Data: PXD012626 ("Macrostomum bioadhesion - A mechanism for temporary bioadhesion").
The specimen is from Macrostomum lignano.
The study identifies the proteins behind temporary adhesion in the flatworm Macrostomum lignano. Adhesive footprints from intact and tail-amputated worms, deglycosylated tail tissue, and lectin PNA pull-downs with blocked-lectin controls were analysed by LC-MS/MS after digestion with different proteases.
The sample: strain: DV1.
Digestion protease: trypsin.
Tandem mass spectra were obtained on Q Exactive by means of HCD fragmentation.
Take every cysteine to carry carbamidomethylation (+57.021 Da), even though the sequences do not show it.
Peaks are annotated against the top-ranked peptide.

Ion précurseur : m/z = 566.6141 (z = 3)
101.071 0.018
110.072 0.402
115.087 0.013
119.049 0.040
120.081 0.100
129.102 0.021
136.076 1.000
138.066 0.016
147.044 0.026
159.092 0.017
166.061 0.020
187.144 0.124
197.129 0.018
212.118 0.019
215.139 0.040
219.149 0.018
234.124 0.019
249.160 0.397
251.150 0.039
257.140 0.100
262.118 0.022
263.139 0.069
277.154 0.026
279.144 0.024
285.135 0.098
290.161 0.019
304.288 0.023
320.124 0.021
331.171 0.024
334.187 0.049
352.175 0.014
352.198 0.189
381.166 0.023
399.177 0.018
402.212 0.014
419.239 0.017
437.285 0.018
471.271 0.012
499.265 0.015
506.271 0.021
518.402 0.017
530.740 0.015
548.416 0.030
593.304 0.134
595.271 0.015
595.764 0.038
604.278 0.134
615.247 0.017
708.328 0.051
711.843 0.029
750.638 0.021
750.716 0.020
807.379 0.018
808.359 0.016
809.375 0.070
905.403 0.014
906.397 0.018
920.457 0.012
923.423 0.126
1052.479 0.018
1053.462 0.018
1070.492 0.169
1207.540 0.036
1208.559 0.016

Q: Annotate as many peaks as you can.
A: y2 = 263.14, y3 = 419.24, y4 = 506.27, y5 = 593.30, y6 = 708.33, y7 = 809.38, y8 = 923.42, y9 = 1070.49, y10 = 1207.54, y10++ = 604.28, b2 = 277.15, y3-NH3 = 402.21, y8-H2O = 905.40, y8-NH3 = 906.40, y9-H2O = 1052.48, y9-NH3 = 1053.46, y10-H2O++ = 595.27, y10-NH3++ = 595.76, a2 = 249.16, int(IT-CO) = 187.14, int(IT-H2O) = 197.13, int(IT) = 215.14, int(FN-CO) = 234.12, int(IH) = 251.15, int(HF-CO) = 257.14, int(FN) = 262.12, int(HF) = 285.14, int(SSR) = 331.17, int(TIH-H2O) = 334.19, int(TIH) = 352.20, int(HFN) = 399.18, int(TIHF) = 499.27, imm. H = 110.07, imm. F = 120.08, imm. Y = 136.08

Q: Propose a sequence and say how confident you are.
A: YITIHFNTDSSRPF
Confidence in the match: 0.99